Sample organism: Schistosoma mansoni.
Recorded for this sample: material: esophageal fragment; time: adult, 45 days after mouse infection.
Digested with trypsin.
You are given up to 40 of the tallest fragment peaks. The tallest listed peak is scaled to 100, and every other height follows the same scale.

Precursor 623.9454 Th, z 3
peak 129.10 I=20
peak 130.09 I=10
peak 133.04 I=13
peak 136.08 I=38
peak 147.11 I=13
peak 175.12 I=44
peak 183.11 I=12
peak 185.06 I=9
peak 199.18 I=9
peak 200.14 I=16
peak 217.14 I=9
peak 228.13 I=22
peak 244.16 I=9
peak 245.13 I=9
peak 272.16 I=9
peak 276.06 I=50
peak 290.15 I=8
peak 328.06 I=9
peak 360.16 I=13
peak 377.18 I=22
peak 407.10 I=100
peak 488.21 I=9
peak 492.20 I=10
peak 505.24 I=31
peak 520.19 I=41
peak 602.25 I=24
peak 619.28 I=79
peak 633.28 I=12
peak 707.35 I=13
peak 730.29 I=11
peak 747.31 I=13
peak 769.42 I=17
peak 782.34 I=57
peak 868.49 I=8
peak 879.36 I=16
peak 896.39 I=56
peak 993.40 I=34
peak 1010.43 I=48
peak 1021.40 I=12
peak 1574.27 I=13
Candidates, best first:
- C[Carbamidomethyl]DMLLNLNNYNQSDR (near certain)
Modifications: carbamidomethylation on C1
Molecular formula: C75H120N24O28S2
Monoisotopic mass: 1868.8145 Da
Precursor mass error: -0.1 ppm
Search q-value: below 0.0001
Species: Schistosoma mansoni
Observed mass: 1868.814 Da
Residues whose order the peaks leave open: C1-D2
Ion assignments:
a1+ 133.04
imm. Y 136.08
y1+ 175.12
LN-CO internal 200.14
ML-CO internal 217.14
LN internal 228.13
ML internal 245.13
b2+ 276.06
y2+ 290.15
DML internal 360.16
y3+ 377.18
b3+ 407.10
y4-NH3+ 488.21
a4+ 492.20
y4+ 505.24
b4+ 520.19
y5-NH3+ 602.25
y5+ 619.28
b5+ 633.28
b6-NH3+ 730.29
b6+ 747.31
y6+ 782.34
y7-NH3+ 879.36
y7+ 896.39
y8-NH3+ 993.40
y8+ 1010.43